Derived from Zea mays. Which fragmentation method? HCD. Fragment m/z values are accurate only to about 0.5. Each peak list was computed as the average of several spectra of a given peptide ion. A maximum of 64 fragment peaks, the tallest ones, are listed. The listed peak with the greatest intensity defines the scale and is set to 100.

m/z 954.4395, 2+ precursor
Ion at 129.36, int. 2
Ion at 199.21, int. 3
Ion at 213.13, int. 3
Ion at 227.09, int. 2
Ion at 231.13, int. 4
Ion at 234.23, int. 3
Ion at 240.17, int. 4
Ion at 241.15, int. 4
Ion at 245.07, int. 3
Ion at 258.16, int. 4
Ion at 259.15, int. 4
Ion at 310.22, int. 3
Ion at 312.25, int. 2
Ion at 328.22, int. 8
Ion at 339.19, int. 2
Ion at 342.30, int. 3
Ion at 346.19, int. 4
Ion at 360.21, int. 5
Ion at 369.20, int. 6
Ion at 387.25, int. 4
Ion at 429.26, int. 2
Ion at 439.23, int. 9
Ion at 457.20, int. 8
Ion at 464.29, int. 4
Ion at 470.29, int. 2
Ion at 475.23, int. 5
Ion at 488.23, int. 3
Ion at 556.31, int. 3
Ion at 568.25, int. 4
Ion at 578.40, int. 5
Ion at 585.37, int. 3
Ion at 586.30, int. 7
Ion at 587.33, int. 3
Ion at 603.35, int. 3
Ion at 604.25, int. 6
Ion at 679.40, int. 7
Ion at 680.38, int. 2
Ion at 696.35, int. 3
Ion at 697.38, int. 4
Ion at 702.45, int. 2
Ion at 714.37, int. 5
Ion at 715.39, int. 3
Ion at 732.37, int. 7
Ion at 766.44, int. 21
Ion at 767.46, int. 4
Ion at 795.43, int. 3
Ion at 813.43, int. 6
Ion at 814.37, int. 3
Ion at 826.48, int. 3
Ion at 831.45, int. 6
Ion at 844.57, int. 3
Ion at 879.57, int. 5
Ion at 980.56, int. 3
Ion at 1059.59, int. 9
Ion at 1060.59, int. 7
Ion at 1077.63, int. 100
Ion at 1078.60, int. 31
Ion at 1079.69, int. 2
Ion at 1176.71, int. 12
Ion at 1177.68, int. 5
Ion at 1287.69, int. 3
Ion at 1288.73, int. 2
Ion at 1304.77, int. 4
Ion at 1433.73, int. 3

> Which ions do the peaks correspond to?
234.23 (y2 +SK); 464.29 (y4 +TE); 578.40 (y5 +N); 679.40 (y6 +T); 766.44 (y7 +S); 879.57 (y8 +I); 980.56 (y9 +T); 1077.63 (y10 +P); 1176.71 (y11 +V); 1304.77 (y12 +Q); 1433.73 (y13 +E); 245.07 (b2 +ED); 346.19 (b3 +T); 475.23 (b4 +E); 604.25 (b5 +E); 732.37 (b6 +Q); 831.45 (b7 +V); 1059.59 (y10-18); 1287.69 (y12-17); 227.09 (b2-18); 328.22 (b3-18); 457.20 (b4-18); 586.30 (b5-18); 714.37 (b6-18); 813.43 (b7-18); 587.33 (b5-18+i); 680.38 (y6+i); 767.46 (y7+i); 1078.60 (y10+i); 1177.68 (y11+i); 1288.73 (y12-17+i)

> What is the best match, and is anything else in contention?
EDTEEQVPTISTNTESK - near certain, 99%

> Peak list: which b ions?
b2, b3, b4, b5, b6 and b7.